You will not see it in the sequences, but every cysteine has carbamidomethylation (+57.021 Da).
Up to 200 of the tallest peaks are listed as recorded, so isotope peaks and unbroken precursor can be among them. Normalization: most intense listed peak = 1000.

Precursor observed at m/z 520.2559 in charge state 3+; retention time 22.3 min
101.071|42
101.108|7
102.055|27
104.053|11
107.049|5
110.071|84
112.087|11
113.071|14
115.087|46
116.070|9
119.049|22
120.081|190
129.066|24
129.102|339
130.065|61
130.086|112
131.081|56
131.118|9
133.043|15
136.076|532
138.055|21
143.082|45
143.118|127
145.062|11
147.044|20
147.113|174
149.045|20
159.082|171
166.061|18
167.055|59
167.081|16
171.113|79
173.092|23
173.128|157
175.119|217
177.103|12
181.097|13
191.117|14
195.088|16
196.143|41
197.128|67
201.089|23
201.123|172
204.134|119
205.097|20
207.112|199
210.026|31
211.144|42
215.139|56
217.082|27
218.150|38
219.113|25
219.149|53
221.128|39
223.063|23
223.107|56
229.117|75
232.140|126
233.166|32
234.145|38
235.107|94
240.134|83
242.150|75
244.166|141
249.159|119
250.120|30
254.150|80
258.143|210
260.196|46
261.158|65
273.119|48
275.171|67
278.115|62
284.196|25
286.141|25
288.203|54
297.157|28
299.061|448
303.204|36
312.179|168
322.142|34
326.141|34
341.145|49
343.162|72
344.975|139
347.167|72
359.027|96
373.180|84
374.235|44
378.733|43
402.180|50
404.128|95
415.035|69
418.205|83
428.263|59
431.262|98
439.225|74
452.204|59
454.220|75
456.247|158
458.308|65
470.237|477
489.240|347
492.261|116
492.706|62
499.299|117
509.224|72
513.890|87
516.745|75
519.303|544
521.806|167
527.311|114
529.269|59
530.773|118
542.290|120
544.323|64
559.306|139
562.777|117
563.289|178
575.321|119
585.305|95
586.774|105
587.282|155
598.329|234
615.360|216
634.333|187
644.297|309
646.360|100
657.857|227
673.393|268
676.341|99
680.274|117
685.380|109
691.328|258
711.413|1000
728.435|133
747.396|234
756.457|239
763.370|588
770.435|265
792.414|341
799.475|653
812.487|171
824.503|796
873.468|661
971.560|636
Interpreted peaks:
101.071  immonium Q
101.108  immonium K
104.053  immonium M
129.102  y1-H2O
130.086  y1-NH3
131.081  a2
136.076  immonium Y
147.113  y1
244.166  a3
254.150  b3-H2O
258.143  y2-NH3
275.171  y2
374.235  y3
431.262  y4
470.237  y8²⁺
530.773  y10-CH4SO²⁺
562.777  y10²⁺
644.297  y11²⁺
792.414  y7
Candidates, best first:
  ASIYNAM[+15.9949]PLEGVQK with a sodium ion in place of a proton (+21.982 Da); the site is not settled (confidence 65%)

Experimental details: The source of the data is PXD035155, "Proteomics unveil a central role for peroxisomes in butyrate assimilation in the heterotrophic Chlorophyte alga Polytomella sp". Sample: Polytomella sp. SAG 198.80. Conditions of this sample: strain: SAG 198.80; material: cells; medium: HBP medium with butyrate (1 gC/L); time: exponential growth phase. Digestion enzyme: trypsin. The spectra were recorded on Q Exactive HF.